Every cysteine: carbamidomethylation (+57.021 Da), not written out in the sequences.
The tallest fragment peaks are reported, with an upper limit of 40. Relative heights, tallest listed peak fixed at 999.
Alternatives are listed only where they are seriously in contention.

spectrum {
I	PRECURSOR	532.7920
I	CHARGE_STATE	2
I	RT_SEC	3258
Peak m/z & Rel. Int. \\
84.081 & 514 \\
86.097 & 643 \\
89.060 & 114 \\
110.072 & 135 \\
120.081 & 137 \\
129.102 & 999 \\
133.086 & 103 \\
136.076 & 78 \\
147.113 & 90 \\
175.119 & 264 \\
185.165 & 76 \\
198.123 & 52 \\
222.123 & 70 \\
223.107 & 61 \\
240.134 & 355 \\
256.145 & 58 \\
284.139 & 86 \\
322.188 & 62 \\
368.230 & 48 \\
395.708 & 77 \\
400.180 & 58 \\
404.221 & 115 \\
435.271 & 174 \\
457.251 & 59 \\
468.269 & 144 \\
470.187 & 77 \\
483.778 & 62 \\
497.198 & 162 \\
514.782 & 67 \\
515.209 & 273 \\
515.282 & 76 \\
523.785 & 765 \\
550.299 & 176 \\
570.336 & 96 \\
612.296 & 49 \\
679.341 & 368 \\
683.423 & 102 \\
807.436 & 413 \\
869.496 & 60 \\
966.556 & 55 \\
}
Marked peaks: 175.119 y1 +R; 322.188 y2 +F; 435.271 y3 +I; 550.299 y4 +D; 679.341 y5 +E; 807.436 y6 +K; 404.221 y6^2+; 468.269 y7^2+ +K; 515.282 b4; 395.708 y6-17^2+; 240.134 b2-18; 368.230 b3-18; 612.296 b5-18; 523.785 precursor-18^2+; 84.081 imm. K-17; 86.097 imm. L/I; 120.081 imm. F
Potential peptides:
1. EKKEDIFR (0.99)
Chemical formula: C47H77N13O15; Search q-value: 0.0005; Observed mass: 1063.569 Da

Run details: The sample under study is from Homo sapiens. The protease used was trypsin. Which instrument and fragmentation? Q Exactive HF and HCD.